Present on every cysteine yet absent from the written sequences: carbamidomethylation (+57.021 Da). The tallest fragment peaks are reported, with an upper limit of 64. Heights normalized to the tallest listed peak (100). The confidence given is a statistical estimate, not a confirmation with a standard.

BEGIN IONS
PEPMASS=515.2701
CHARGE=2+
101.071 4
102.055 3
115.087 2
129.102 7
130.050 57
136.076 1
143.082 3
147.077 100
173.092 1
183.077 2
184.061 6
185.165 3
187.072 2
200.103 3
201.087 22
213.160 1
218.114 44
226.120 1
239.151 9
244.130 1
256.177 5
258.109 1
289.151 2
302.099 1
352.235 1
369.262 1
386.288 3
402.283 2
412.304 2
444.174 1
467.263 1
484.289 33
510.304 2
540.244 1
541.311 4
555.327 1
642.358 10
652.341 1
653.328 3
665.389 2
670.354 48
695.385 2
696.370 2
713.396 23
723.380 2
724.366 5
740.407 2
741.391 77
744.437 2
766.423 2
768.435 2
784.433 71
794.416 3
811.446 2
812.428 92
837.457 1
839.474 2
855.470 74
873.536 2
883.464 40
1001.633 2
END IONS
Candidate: VRIDGEAAAQ
Reliability: 99%
Other candidates: none
Modifications: none
Calculated monoisotopic mass: 1028.5251 Da
Share of listed intensity explained: 93%
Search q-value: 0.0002
Protein's organism: Caenorhabditis elegans
Precursor neutral mass: 1028.526 Da
Cleavage: one end was not made by the enzyme
Order not shown by the fragments: V1-R2
Identified fragments:
y1+: 147.077
y2+: 218.114
y3+: 289.151
b2+: 256.177
b3+: 369.262
b4+: 484.289
b5+: 541.311
b6+: 670.354
b7+: 741.391
b8+: 812.428
b9+: 883.464
y1-NH3+: 130.050
y2-H2O+: 200.103
y2-NH3+: 201.087
b2-NH3+: 239.151
b3-NH3+: 352.235
b4-NH3+: 467.263
b6-H2O+: 652.341
b6-NH3+: 653.328
b7-H2O+: 723.380
b7-NH3+: 724.366
b8-H2O+: 794.416
a6+: 642.358
a7+: 713.396
a8+: 784.433
a9+: 855.470
internal AA-CO: 115.087
internal AA: 143.082
internal GE: 187.072
internal GEA: 258.109
internal DGE: 302.099
imm. Q: 101.071
imm. E: 102.055

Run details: The sample under study is from Caenorhabditis elegans. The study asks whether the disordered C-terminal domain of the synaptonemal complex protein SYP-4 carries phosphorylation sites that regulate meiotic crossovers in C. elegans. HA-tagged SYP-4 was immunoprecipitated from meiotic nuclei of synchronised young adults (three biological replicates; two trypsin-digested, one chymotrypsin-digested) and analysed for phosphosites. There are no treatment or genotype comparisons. Meiotic nuclei isolated from young adults; anti-HA immunoprecipitation of SYP-4::HA, SDS-PAGE, in-gel trypsin or chymotrypsin digestion; nanoLC C18 (HSS T3) coupled to Orbitrap Fusion Lumos, positive mode, data-dependent MS/MS; Mascot search with phospho (STY). Sample details: strain: syp-4::ha(ie29); gfp::cosa-1(meIs8); genotype: HA-tagged SYP-4, GFP-tagged COSA-1; material: meiotic nuclei from germline; time: young adult (48 hours after L1); medium: peptone-enriched nematode growth medium with E. coli OP50; treatment: bait: anti-HA antibody (SYP-4::HA); extract: anti-HA immunoprecipitation, in-gel digestion. The proteins underwent chymotrypsin digestion.